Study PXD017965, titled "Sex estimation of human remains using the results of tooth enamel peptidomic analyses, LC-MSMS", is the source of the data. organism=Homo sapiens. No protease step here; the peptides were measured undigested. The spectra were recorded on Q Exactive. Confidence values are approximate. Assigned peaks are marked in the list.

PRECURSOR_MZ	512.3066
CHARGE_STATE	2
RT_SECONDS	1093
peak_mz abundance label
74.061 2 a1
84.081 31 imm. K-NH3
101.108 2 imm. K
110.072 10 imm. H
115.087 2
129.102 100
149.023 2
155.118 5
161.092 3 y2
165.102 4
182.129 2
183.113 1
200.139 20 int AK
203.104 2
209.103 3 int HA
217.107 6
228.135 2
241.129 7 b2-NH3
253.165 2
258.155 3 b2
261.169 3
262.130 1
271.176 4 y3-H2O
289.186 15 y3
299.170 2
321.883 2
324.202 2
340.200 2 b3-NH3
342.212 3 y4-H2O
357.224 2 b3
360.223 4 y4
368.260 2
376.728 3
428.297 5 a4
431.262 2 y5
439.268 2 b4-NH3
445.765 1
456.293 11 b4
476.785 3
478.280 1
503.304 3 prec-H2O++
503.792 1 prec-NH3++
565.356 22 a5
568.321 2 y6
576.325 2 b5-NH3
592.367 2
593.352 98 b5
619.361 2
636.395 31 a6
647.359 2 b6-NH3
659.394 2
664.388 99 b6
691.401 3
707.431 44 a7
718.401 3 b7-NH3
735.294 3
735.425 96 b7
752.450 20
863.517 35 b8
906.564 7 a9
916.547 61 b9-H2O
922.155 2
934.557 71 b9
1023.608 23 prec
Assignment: TRVVHAAKAA
Probability: 99%
Not ruled out: n/a
Mods: none
Theoretical neutral mass: 1022.5985 Da
Mass error: +0.1 ppm
Matched intensity: 80%
Cleavages seen: 8 of 9
Measured neutral mass: 1022.599 Da